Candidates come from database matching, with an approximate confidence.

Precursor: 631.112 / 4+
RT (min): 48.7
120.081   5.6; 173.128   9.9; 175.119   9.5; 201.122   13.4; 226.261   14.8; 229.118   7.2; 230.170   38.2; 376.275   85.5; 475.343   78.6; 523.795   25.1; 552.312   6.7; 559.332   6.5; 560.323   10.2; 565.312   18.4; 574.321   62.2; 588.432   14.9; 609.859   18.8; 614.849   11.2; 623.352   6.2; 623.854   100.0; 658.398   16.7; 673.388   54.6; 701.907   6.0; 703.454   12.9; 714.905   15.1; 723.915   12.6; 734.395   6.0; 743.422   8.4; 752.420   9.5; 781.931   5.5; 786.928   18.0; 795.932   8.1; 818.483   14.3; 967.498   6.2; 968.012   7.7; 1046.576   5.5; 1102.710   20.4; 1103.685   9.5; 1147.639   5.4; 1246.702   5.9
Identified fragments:
623.854: b7++
376.275: y1
475.343: y2
574.321: b6++
673.388: b8++
230.170: cleaved tag
523.795: b5++
565.312: b6-H2O++
786.928: b11-H2O++
714.905: b9-H2O++
588.432: y3
818.483: y5
201.122: TV internal
703.454: y4
723.915: b9++
614.849: b7-H2O++
173.128: TV-CO internal
752.420: b10++
743.422: b10-H2O++
795.932: b11++
968.012: y16++
229.118: LD internal
967.498: b14++
1246.702: b7
1046.576: b5
1147.639: b6
Peptide: [+229.1629]-K[+229.1629]ENSETVVTGSLDDLVK[+229.1629] [99%]
Chemical formula: C101[13C]12H192N23[15N]3O37
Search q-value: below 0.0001
Protein match: Superkiller complex protein 8 (SKIC8, Q9GZS3)
Protein's organism: Homo sapiens
Observed mass: 2520.419 Da
Order not shown by the fragments: E2-E5

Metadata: The specimen is from Homo sapiens. Recorded for this sample: strain: SaOS-2; material: osteosarcoma cells; tmt mix: MST4 overexpression and empty vector control, three replicates each. Enzymatic digestion was performed using trypsin. The measurements used Orbitrap Fusion as the mass spectrometer and HCD for fragmentation.